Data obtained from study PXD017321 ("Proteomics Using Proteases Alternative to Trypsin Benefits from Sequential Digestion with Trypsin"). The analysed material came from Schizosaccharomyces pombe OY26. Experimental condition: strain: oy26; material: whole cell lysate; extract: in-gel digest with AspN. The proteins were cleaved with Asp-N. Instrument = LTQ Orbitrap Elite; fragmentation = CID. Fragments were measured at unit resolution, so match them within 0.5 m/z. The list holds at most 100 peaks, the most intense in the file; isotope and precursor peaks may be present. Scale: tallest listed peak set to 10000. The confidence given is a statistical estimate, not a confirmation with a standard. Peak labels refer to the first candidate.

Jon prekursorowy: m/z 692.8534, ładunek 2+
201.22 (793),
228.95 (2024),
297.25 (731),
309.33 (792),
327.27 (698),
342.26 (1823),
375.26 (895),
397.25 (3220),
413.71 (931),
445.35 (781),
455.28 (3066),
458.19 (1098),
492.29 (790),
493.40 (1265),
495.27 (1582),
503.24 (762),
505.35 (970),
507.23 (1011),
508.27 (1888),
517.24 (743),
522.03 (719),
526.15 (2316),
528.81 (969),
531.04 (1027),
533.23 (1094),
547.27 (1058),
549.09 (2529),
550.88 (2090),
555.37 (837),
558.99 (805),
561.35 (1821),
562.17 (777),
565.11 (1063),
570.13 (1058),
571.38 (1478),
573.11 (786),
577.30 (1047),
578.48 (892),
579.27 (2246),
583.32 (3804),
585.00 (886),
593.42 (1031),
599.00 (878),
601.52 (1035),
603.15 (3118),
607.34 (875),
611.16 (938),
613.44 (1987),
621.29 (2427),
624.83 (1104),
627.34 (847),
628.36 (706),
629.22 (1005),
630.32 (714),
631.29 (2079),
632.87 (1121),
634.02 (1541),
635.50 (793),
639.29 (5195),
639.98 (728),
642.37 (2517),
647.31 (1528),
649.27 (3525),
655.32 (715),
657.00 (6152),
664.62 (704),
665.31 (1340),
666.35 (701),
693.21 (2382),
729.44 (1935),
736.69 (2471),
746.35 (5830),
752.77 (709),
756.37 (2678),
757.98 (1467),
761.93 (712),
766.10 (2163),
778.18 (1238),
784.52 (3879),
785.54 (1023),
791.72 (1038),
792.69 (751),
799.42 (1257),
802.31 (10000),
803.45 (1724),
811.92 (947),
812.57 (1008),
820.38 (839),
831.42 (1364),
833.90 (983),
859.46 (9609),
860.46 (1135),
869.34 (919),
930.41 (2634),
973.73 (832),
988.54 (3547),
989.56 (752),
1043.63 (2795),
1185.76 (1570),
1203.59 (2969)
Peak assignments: 397.25 y3, 526.15 y4, 639.29 y5, 802.31 y6, 930.41 y7, 1043.63 y8, 342.26 b3, 455.28 b4, 583.32 b5, 746.35 b6, 859.46 b7, 988.54 b8, 1203.59 b10, 621.29 y5-H2O, 201.22 a2, 555.37 a5, 803.45 y6 M+1, 860.46 b7 M+1, 989.56 b8 M+1
Best candidate: DIILQYIESQY
P(correct): 99%
Calculated mass: 1383.6922 Da; Intensity explained: 37%; Source protein: Septin homolog spn3 (spn3, P48008); Position in protein: 94-104; Protein's organism: Schizosaccharomyces pombe; Precursor neutral mass: 1383.692 Da; Stretches of unproven order: D1-I3, S9-Q10